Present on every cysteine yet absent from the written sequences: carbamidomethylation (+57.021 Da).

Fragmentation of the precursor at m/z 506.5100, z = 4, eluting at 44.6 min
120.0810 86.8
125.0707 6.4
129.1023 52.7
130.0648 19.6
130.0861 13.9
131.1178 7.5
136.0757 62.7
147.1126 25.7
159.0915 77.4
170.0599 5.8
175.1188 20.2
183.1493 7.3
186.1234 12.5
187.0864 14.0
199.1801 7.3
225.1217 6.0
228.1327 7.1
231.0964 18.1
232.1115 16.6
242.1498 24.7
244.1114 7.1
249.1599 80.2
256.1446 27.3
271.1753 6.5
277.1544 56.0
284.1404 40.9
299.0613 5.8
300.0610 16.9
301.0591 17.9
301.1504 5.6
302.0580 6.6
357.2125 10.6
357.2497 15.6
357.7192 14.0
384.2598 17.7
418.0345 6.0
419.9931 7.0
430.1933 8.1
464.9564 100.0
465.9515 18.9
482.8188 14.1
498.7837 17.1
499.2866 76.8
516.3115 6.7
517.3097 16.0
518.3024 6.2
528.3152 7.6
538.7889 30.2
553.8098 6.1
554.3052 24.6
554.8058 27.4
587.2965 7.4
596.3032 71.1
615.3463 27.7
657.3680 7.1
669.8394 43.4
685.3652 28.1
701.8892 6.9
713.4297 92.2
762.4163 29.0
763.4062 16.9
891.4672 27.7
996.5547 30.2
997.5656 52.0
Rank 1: KAAIDWFDGKEFSGNPIK - 90%
Chemical formula: C94H139N23O27 | Share of listed intensity explained: 41% | Bonds covered: 11 of 17 | Source protein: RNA-binding protein FUS (FUS, P35637) | Position in protein: 348-365 | Neutral mass: 2022.011 Da
Interpreted peaks: imm F at 120.0810, y1-H2O at 129.1023, y1-NH3 at 130.0861, y1 at 147.1126, imm W at 159.0915, y5-NH3^2 at 256.1446, b3 at 271.1753, int. DGK at 301.1504, y3 at 357.2497, b4 at 384.2598, int. DGKE at 430.1933, b5 at 499.2866, y5 at 528.3152, y10^2 at 538.7889, y11-H2O^2 at 587.2965, y11^2 at 596.3032, y6 at 615.3463, a6 at 657.3680, y12^2 at 669.8394, b6 at 685.3652, y7 at 762.4163

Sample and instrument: The sample originates from Homo sapiens. The fragmentation method was HCD.